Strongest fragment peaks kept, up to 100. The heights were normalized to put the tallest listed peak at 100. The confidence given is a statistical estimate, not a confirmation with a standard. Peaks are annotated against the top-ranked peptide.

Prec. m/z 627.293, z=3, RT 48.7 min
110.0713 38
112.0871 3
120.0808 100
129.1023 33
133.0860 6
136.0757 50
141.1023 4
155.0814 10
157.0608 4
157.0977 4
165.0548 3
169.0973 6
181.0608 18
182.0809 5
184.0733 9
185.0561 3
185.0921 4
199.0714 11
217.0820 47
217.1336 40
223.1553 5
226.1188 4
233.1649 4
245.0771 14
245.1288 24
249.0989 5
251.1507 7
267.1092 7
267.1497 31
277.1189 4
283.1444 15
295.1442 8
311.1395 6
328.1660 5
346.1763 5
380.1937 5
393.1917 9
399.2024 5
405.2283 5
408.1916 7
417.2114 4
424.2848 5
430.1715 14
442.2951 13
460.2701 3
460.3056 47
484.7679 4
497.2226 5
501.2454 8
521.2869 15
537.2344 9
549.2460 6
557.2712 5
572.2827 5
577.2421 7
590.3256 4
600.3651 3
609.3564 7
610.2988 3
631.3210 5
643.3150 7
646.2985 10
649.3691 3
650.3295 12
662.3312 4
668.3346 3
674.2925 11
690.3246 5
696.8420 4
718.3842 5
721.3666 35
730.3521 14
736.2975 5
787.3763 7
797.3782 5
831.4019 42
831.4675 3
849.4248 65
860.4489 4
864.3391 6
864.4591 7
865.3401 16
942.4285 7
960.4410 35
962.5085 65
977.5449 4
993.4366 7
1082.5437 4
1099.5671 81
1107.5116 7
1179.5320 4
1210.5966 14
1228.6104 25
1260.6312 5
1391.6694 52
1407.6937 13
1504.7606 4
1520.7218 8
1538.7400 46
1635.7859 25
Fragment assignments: y3 = 393.1917, y4 = 521.2869, y5 = 650.3295, y6 = 721.3666, y7 = 849.4248, y8 = 962.5085, y9 = 1099.5671, y10 = 1228.6104, y11 = 1391.6694, y12 = 1538.7400, y13 = 1635.7859, b2 = 245.0771, y9-NH3 = 1082.5437, y10-H2O = 1210.5966, y12-H2O = 1520.7218, a2 = 217.0820, internal-PF-CO = 217.1336, internal-HL-CO = 223.1553, internal-PF = 245.1288, internal-EH-H2O = 249.0989, internal-HL = 251.1507, internal-EH = 267.1092, internal-FY-CO = 283.1444, internal-FY = 311.1395, internal-EHL = 380.1937, internal-PFY = 408.1916, internal-YEH = 430.1715, internal-EPFY = 537.2344, internal-FYEH = 577.2421, internal-PFYEH = 674.2925, internal-PFYEHL = 787.3763, imm(H) = 110.0713, imm(R-NH3) = 112.0871, imm(F) = 120.0808, imm(Y) = 136.0757
Sequence: DEPFYEHLQAEKSRM
Est. probability: 99%
Modifications: none | Calculated mass: 1878.8570 Da | Explained intensity: 62% | Backbone bonds with an ion: 11 of 14 | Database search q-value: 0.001 | Protein: Thrombospondin-2 (THBS2, P35442)

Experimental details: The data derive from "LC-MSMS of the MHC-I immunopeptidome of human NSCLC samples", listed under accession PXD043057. Taxonomy: Homo sapiens. The sample: material: lung tumor tissue; clinical group: non-small cell lung carcinoma; extract: MHC class I immunoprecipitation (W6/32), eluted peptides. Digestion: none; peptides measured without protease treatment. The measurements were made on orbitrap.